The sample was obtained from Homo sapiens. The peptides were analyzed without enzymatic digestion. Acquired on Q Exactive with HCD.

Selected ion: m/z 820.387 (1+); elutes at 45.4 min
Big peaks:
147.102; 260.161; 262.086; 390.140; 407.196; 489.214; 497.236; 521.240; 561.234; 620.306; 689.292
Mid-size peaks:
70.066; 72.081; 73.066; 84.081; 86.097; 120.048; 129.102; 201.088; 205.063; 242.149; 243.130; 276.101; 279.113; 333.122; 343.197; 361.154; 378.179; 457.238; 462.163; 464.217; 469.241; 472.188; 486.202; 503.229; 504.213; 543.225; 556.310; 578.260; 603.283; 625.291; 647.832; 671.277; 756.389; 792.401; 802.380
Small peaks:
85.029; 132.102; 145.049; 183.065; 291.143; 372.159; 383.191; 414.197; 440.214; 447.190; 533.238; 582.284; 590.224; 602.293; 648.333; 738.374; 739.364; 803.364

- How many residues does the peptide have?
  8 amino acid residues.

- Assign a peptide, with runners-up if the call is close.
  AEVGGM(ox)QL, good, 90%

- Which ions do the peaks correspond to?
  - 620.31: y6
- 260.16: y2
- 561.23: b6
- 407.20: y3
- 521.24: y5
- 497.24: b6-CH4SO
- 689.29: b7
- 262.09: int. GGM(ox)
- 756.39: parent-CH4SO
- 361.15: int. VGGM(ox)
- 464.22: y4
- 333.12: int. GM(ox)Q
- 86.10: imm L/I
- 276.10: int. M(ox)Q
- 556.31: y6-CH4SO
- 625.29: b7-CH4SO
- 504.21: y5-NH3
- 242.15: y2-H2O
- 201.09: b2
- 603.28: y6-NH3
- 802.38: parent-H2O
- 543.23: b6-H2O
- 457.24: y5-CH4SO
- 671.28: b7-H2O
- 205.06: int. GM(ox)
- 72.08: imm V
- 343.20: y3-CH4SO
- 803.36: parent-NH3
- 447.19: y4-NH3
- 533.24: a6
- 414.20: b5
- 132.10: y1

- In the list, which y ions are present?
  y1, y2, y3, y4, y5 and y6.